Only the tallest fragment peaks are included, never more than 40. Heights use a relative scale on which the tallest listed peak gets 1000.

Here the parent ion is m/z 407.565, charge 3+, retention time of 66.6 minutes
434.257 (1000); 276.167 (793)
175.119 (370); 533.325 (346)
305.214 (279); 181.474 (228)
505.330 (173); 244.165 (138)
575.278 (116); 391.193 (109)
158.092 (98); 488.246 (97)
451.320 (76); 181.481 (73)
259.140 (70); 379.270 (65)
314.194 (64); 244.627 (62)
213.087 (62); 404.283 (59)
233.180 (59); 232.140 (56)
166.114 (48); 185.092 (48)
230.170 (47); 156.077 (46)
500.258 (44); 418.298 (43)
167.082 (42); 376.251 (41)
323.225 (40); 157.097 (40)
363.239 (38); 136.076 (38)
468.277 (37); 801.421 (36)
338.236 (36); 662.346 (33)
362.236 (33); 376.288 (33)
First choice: (+304.21)-EVISPDTR
Estimated confidence: near certain
Mods: a TMTpro tag on the N-terminus; Chemical formula: C46[13C]7H90N12[15N]2O18; Calculated mass: 1219.6733 Da; Explained intensity: 72%; Backbone bonds with an ion: 7 of 7; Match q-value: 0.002; Protein match: NADH-cytochrome b5 reductase 3 (Cyb5r3, Q9DCN2); Protein's organism: Mus musculus; Neutral mass: 1219.673 Da
Peak annotations: internal-SP-CO = 157.097, y1-NH3 = 158.092, internal-SP-H2O = 167.082, y1 = 175.119, internal-SP = 185.092, internal-PD = 213.087, y4^2 = 244.627, y2-NH3 = 259.140, y2 = 276.167, intact tag = 305.214, y3 = 391.193, b1 = 434.257, y4 = 488.246, a2 = 505.330, b2 = 533.325, y5 = 575.278

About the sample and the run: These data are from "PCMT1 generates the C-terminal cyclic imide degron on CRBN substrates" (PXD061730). The study's record names Homo sapiens and Mus musculus. The sample: run type: fraction series; material: hippocampus; tmt channels: wild type and Crbn knockout mice (4 each); fraction: 10. For digestion, trypsin was used. Instrument: Orbitrap Eclipse; fragmentation: HCD.